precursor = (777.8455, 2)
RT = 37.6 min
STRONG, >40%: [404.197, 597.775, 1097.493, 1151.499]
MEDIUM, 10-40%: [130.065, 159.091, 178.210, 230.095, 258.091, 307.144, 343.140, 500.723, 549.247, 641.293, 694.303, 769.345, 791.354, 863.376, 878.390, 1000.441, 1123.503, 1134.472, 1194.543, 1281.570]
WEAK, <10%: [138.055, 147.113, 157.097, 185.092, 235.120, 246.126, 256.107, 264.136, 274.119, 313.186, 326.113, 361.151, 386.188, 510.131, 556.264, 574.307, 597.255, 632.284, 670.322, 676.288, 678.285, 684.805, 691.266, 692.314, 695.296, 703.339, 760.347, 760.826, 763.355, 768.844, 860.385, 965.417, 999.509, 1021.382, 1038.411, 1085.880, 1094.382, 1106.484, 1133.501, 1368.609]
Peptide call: WSSPPHC(+57.02)EGLPC(+57.02)K (99%)
Mods: carbamidomethylation on C7 and carbamidomethylation on C12
Chemical formula: C67H99N19O20S2
Theoretical neutral mass: 1553.6755 Da
Precursor error: +0.6 ppm
Cleavages seen: 12 of 12
Source protein: Complement factor H (EGK_01830, G7MF07)
Observed mass: 1553.676 Da
Order not shown by the fragments: none
Identified fragments: 147.113 [y(1)], 307.144 [y(2)], 404.197 [y(3)], 574.307 [y(5)], 703.339 [y(6)], 863.376 [y(7)], 1000.441 [y(8)], 500.723 [y(8)++], 1097.493 [y(9)], 549.247 [y(9)++], 1194.543 [y(10)], 597.775 [y(10)++], 1281.570 [y(11)], 641.293 [y(11)++], 1368.609 [y(12)], 684.805 [y(12)++], 274.119 [b(2)], 361.151 [b(3)], 692.314 [b(6)], 1038.411 [b(9)], 1151.499 [b(10)], 386.188 [y(3)-H2O], 632.284 [y(11)-H2O++], 676.288 [y(12)-NH3++], 256.107 [b(2)-H2O], 343.140 [b(3)-H2O], 246.126 [a(2)], 1123.503 [a(10)], 768.844 [p-H2O++], 157.097 [SP-CO internal], 185.092 [SP internal], 230.095 [PC(+57.02)-CO internal], 235.120 [PH internal], 258.091 [PC(+57.02) internal], 694.303 [PHC(+57.02)EGL internal], 159.091 [Imm-W]

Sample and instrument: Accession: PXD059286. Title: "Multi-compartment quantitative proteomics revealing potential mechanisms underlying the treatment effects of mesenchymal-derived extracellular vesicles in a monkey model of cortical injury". The specimen is from Macaca mulatta. Conditions of this sample: material: depleted plasma; health: cortical injury of primary motor cortex; time: 14 days after injury (before second infusion). The digest was prepared with trypsin. For these measurements the instrument was Orbitrap Fusion Lumos and fragmentation was done by HCD.